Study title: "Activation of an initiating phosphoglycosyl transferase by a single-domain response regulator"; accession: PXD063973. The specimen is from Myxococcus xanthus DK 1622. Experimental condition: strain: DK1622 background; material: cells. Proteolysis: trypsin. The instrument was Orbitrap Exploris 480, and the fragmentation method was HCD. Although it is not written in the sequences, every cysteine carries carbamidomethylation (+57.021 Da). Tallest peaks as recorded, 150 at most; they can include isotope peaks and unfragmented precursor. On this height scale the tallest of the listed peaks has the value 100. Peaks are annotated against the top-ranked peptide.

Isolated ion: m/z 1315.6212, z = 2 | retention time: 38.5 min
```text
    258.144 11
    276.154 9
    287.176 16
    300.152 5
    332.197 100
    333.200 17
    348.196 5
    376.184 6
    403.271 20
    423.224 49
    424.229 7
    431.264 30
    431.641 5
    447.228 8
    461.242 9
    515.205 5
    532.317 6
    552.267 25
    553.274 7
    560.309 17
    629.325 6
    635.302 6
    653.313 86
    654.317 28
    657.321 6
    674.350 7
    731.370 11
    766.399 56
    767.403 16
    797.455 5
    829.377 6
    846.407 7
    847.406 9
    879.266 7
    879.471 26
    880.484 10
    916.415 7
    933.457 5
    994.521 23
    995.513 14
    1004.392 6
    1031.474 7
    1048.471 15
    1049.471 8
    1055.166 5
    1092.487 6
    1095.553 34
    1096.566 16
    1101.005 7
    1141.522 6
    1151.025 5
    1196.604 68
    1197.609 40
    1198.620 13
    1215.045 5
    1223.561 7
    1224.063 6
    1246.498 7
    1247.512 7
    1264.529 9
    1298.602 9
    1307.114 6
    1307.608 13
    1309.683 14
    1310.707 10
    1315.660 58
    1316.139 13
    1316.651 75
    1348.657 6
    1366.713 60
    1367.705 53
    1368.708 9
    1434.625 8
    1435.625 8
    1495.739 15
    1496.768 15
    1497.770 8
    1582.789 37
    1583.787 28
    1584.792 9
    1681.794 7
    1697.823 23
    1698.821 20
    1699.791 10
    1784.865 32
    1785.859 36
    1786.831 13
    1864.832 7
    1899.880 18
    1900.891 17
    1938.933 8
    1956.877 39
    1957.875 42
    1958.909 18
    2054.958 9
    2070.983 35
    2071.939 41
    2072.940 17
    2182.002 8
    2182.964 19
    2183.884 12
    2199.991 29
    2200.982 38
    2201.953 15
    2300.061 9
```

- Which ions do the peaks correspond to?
  276.15  y2
423.22  y3
552.27  y4
653.31  y5
766.40  y6
879.47  y7
994.52  y8
1095.55  y9
1196.60  y10
1309.68  y11
1366.71  y12
1495.74  y13
1582.79  y14
1697.82  y15
1784.87  y16
1899.88  y17
1956.88  y18
2199.99  y20
1223.56  y22^2
332.20  b3
431.26  b4
560.31  b5
674.35  b6
731.37  b7
846.41  b8
1048.47  b10
1264.53  b12
1434.63  b14
1864.83  b18
258.14  y2-H2O
635.30  y5-H2O
2182.00  y20-H2O
2182.96  y20-NH3
1141.52  y21-NH3^2
1215.05  y22-NH3^2
657.32  b6-NH3
829.38  b8-NH3
916.42  b9-NH3
1246.50  b12-H2O
403.27  a4
532.32  a5
1307.11  parent-NH3^2
376.18  int. FVE
333.20  b3 isotope
424.23  y3 isotope
553.27  y4 isotope
654.32  y5 isotope
767.40  y6 isotope
1049.47  b10 isotope
1096.57  y9 isotope
1197.61  y10 isotope
1198.62  y10 2nd isotope
1224.06  y22^2 isotope
1247.51  b12-H2O isotope
1307.61  parent-NH3^2 isotope
1367.71  y12 isotope
1368.71  y12 2nd isotope
1435.63  b14 isotope
1583.79  y14 isotope
1584.79  y14 2nd isotope
1698.82  y15 isotope
1785.86  y16 isotope
1900.89  y17 isotope
1957.88  y18 isotope
2200.98  y20 isotope

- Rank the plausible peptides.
  ALFVENGDSDSEGLTTDIITEFEK (very strong)

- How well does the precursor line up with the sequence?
  By calculation the m/z is 1315.6214, which means an error of -0.2 ppm.